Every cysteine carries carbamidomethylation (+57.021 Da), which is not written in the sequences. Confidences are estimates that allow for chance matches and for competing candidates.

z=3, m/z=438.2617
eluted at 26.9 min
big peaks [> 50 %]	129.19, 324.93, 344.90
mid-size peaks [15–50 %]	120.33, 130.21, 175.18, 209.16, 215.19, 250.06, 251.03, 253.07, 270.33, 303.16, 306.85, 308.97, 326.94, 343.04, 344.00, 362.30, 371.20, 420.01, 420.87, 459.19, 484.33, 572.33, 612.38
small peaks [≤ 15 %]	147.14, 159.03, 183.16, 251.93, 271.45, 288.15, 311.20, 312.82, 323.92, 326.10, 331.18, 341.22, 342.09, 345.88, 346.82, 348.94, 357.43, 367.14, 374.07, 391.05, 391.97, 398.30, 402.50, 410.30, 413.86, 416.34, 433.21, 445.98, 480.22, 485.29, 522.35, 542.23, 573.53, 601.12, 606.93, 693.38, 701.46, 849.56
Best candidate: LRVDKELGNIR
Conf.: firm
Explained intensity: 24% | Backbone bonds with an ion: 7 of 10 | Neutral mass: 1311.763 Da | Residues the ladder does not order: L1-R2, V3-D4, G8-N9
Annotated peaks: 459.19 [y4], 306.85 [b5^2], 572.33 [y5], 362.30 [b6-18^2], 175.18 [y1], 484.33 [b4], 371.20 [b6^2], 270.33 [b2 or y2-18], 612.38 [b5], 573.53 [y5 M+1], 341.22 [a3], 288.15 [y2], 701.46 [y6], 522.35 [y9^2]

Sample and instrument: The origin of the sample is Arabidopsis thaliana. Sample details: treatment: mock; material: seedlings; time: 2 h treatment; extract: anti-GFP immunoprecipitate, MAKR5 gel band 60-100 kDa. Cleavage enzyme: trypsin. Instrument: Orbitrap Fusion. Fragment tolerance: 0.5 m/z.